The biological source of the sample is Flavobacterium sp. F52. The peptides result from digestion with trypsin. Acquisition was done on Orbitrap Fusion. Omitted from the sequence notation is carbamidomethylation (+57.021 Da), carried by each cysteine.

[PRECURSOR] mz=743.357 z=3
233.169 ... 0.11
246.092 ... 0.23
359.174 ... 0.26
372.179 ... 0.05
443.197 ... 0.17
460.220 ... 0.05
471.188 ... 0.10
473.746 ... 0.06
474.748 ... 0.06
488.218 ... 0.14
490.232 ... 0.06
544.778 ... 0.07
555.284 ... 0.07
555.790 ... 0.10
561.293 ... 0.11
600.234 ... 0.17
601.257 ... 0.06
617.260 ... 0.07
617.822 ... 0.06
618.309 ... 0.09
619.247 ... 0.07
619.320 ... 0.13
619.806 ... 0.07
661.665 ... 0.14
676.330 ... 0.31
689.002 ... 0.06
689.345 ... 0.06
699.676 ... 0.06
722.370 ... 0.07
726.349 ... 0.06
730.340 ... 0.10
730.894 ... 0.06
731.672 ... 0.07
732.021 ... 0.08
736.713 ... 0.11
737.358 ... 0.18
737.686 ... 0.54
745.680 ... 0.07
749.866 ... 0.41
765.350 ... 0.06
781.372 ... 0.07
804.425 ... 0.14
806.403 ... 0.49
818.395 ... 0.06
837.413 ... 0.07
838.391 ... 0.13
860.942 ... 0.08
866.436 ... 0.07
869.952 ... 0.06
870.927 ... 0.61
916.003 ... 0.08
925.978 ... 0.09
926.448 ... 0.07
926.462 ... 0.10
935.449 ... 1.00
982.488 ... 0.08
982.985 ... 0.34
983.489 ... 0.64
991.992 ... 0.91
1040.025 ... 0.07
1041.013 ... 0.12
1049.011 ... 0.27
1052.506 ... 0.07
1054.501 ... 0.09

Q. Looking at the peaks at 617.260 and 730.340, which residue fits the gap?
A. Gap: 113.080 | Match: leucine or isoleucine (L/I) | Residue mass: 113.084

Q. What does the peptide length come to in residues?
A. Residues: 18.

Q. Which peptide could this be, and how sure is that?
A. MNLEELFNQYKEQSIEGR (99%)

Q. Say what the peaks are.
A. 246.092 = b2 | 359.174 = b3 | 460.220 = a4 | 471.188 = b4-NH3 | 473.746 = y8²⁺ | 488.218 = b4 | 555.284 = y9²⁺ | 555.790 = y9²⁺ iso1 | 561.293 = y5 | 600.234 = b5-NH3 | 617.260 = b5 | 619.320 = y10²⁺ | 661.665 = y16³⁺ | 676.330 = y11²⁺ | 689.345 = y6 | 699.676 = y17³⁺ | 730.340 = b6 | 737.358 = p-H2O³⁺ | 737.686 = p-NH3³⁺ | 749.866 = y12²⁺ | 806.403 = y13²⁺ | 818.395 = y7 | 870.927 = y14²⁺ | 926.448 = y15-H2O²⁺ | 935.449 = y15²⁺ | 982.985 = y16-H2O²⁺ | 983.489 = y16-NH3²⁺ | 991.992 = y16²⁺ | 1040.025 = y17-H2O²⁺ | 1049.011 = y17²⁺